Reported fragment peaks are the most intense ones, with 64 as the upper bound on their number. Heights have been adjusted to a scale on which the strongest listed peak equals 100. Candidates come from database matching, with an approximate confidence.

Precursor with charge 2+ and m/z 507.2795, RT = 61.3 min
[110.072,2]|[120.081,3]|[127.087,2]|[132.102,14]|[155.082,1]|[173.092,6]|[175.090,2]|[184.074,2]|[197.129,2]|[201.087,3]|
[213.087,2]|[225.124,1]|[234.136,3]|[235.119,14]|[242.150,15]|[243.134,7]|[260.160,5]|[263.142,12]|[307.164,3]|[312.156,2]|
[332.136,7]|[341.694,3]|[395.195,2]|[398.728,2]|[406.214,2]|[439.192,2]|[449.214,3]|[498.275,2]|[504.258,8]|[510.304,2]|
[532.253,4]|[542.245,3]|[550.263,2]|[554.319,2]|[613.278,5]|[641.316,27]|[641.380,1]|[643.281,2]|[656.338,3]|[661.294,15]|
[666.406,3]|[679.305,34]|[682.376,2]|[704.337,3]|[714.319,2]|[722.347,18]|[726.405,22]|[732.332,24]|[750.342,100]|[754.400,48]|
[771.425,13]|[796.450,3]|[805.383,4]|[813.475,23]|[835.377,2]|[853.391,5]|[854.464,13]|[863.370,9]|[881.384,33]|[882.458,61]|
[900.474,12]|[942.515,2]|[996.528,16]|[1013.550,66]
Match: AEFRHLQL (prob. 99%)
Mods: none
Explained intensity: 48%
Bonds covered: 7 of 7
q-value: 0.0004
Source protein: Signal transducer and activator of transcription 1-alpha/beta (STAT1, P42224)
What each peak is:
imm H 110.072
imm F 120.081
y1 132.102
a2 173.092
b2 201.087
y2-H2O 242.150
y2-NH3 243.134
y2 260.160
b5-H2O^2 312.156
y6-NH3^2 398.728
parent-H2O^2 498.275
b4 504.258
y4 510.304
internal-FRHL 554.319
b5 641.316
y5 666.406
a6 726.405
b6 754.400
y6-NH3 796.450
y6 813.475
a7 854.464
b7 882.458
y7 942.515
parent 1013.550
Probably co-isolated: HPDVTEAML (2+, m/z 506.74): b2 235.119, y2 263.142, b4 449.214, b5 550.263, b6 679.305, b7 750.342, b8 881.384

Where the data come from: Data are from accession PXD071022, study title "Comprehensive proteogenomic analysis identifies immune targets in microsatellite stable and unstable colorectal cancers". The sample derives from Homo sapiens. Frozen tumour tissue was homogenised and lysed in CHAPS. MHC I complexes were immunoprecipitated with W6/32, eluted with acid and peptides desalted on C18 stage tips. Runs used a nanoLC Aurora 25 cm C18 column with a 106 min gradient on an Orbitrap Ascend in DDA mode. Recorded for this sample: material: primary tumor tissue (large intestine); clinical group: colorectal adenocarcinoma; extract: HLA class I peptides (W6/32 immunoprecipitation). No protease was added before measurement. Instrument = Orbitrap Ascend.